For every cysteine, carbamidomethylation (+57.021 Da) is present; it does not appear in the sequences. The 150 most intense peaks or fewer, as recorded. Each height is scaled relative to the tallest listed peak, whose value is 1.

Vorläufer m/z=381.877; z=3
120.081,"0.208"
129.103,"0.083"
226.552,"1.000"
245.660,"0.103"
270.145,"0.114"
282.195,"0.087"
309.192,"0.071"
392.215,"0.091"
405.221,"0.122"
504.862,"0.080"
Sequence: TRFISFTGSK
Confidence in the match: 90%
Competing matches: -
Mods: none
Formula: C52H82N14O15
Theoretical neutral mass: 1142.6084 Da
Bonds covered: 3 of 9
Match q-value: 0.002
Protein's organism: Fervidobacterium gondwanense
Measured neutral mass: 1142.609 Da
Order taken from the database: T1-F3, I4-S5, T7-K10
Peak annotations: 120.081 immonium F; 405.221 b3; 270.145 y5^2+; 392.215 y4; 129.103 y1-H2O

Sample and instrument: Material from Fervidobacterium gondwanense DSM 13020 was analysed. Sample conditions: strain: DSM 13020; genome: CP126501. Protease: trypsin. The spectra were recorded on Orbitrap Exploris 480.